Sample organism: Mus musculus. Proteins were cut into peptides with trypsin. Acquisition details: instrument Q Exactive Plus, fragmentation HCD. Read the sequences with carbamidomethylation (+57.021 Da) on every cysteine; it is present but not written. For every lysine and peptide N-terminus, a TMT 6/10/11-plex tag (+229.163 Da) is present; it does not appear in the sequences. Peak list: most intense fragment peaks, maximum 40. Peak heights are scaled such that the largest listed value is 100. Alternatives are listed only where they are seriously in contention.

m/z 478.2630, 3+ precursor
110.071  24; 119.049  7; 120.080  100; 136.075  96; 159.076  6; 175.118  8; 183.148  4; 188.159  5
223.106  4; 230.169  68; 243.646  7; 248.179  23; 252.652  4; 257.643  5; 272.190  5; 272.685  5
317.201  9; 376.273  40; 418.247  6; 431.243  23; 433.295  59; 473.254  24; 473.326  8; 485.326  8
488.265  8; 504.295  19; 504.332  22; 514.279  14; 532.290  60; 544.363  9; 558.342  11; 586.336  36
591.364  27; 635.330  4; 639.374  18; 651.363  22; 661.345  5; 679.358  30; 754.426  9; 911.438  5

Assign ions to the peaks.
376.273 [y1 +K], 433.295 [y2 +G], 504.332 [y3 +A], 591.364 [y4 +S], 754.426 [y5 +Y], 317.201 [b1 +S], 431.243 [b2 +N], 532.290 [b3 +T], 679.358 [b4 +F], 514.279 [b3-18], 661.345 [b4-18], 911.438 [b6-18], 504.295 [a3], 651.363 [a4], 159.076 [internal SA], 120.080 [imm F], 136.075 [imm Y], 230.169 [intact tag]

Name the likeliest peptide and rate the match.
SNTFYSAGK
Confidence: almost certain, 99%

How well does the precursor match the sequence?
The theoretical m/z is 478.2661, which gives an error of -6.4 ppm.